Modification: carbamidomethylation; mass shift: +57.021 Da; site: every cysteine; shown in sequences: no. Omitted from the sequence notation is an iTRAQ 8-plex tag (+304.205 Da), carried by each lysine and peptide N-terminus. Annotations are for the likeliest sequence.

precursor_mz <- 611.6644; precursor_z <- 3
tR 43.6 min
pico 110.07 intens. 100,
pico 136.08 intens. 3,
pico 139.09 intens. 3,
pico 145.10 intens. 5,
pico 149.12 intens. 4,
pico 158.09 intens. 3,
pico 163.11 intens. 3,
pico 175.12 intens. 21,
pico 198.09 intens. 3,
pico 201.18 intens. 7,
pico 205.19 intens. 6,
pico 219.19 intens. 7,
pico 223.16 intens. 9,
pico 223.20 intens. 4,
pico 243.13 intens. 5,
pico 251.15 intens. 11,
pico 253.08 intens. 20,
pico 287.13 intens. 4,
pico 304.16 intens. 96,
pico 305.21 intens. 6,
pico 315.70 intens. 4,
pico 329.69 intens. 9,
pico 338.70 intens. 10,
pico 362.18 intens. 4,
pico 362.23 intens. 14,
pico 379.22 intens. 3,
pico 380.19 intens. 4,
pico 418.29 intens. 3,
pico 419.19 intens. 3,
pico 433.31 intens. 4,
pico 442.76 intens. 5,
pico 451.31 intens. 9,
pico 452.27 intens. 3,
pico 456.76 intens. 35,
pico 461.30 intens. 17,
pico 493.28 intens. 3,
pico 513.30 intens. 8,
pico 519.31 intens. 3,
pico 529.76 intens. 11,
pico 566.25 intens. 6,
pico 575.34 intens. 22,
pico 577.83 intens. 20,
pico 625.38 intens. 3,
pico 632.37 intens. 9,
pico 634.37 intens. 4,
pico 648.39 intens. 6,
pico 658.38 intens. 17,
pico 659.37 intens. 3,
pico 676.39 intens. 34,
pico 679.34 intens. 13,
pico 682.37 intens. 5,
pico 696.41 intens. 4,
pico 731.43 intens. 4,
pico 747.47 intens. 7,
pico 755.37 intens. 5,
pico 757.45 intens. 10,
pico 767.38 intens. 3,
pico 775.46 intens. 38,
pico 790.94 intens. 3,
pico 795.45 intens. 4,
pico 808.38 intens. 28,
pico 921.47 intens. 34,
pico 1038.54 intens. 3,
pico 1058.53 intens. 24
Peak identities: 175.12 y1 +R, 304.16 y2 +E, 419.19 y3 +D, 566.25 y4 +F, 679.34 y5 +I, 808.38 y6 +E, 921.47 y7 +L, 1058.53 y8 +H, 529.76 y8(2+), 362.23 b1 +G, 461.30 b2 +V, 575.34 b3 +N, 676.39 b4 +T, 775.46 b5 +V, 456.76 b6(2+) +H, 513.30 b7(2+) +L, 577.83 b8(2+) +E, 634.37 b9(2+) +I, 158.09 y1-17, 287.13 y2-17, 658.38 b4-18, 659.37 b4-17, 757.45 b5-18, 433.31 a2, 648.39 a4, 747.47 a5, 223.16 internal-HL-28, 243.13 internal-LE, 251.15 internal-HL, 362.18 internal-HLE-18, 380.19 internal-HLE, 493.28 internal-HLEI, 110.07 immonium H
Best hit: GVNTVHLEIFDER, firm, 99%
PTMs: only the fixed ones | Molecular formula: C74[13C]7H129N22[15N]O25 | Calculated mass: 1831.9735 Da | Precursor mass error: -1.2 ppm | Matched intensity: 79% | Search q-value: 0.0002 | From protein: Toll-interacting protein (G8GV24) | Taxon: Penaeus vannamei | Precursor neutral mass: 1831.971 Da

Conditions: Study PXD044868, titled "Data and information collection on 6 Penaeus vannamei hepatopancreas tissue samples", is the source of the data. The sample derives from Penaeus vannamei. Enzyme: trypsin. The instrument was Q Exactive HF.